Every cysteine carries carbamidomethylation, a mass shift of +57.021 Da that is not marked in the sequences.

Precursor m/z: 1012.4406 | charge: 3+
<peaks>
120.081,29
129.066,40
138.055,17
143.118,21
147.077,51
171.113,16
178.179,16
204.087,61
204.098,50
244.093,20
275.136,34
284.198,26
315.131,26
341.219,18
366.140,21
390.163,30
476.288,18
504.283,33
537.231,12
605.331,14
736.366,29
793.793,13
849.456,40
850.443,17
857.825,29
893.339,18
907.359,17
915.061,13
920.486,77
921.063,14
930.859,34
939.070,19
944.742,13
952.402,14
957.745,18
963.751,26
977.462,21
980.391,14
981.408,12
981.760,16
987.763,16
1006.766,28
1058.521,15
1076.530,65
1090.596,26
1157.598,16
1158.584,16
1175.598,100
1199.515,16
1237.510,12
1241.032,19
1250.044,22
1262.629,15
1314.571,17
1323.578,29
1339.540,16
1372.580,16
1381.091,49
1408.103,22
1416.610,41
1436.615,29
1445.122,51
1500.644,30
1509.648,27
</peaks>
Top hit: GILGYTEDQVVSCDFNSNSHSSTFDAGAG [99%]
Mods: only the fixed ones; Chemical formula: C127H187N35O50S; Matched intensity: 63%; Cleavages seen: 16 of 28; Cleavage: one end was not made by the enzyme
Matched peaks: 147.077 (y2) | 204.098 (y3) | 275.136 (y4) | 390.163 (y5) | 537.231 (y6) | 1237.510 (y13) | 930.859 (y18^2) | 980.391 (y19^2) | 171.113 (b2) | 284.198 (b3) | 341.219 (b4) | 504.283 (b5) | 605.331 (b6) | 977.462 (b9) | 1076.530 (b10) | 1175.598 (b11) | 1262.629 (b12) | 1199.515 (b22^2) | 1250.044 (b23^2) | 1323.578 (b24^2) | 1381.091 (b25^2) | 1416.610 (b26^2) | 1445.122 (b27^2) | 129.066 (y2-H2O) | 1339.540 (y25-NH3^2) | 1058.521 (b10-H2O) | 1241.032 (b23-H2O^2) | 1314.571 (b24-H2O^2) | 1372.580 (b25-NH3^2) | 1408.103 (b26-NH3^2) | 1436.615 (b27-NH3^2) | 143.118 (a2) | 476.288 (a5) | 1006.766 (parent-NH3^3) | 244.093 (int(DQ)) | 315.131 (int(DAGA)) | 120.081 (imm(F))

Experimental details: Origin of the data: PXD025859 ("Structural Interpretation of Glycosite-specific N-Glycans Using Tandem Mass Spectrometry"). Experimental condition: organism: Mus musculus; material: brain; treatment: sialidase. Proteolytic enzyme: trypsin. Acquired on Orbitrap Fusion Lumos with HCD.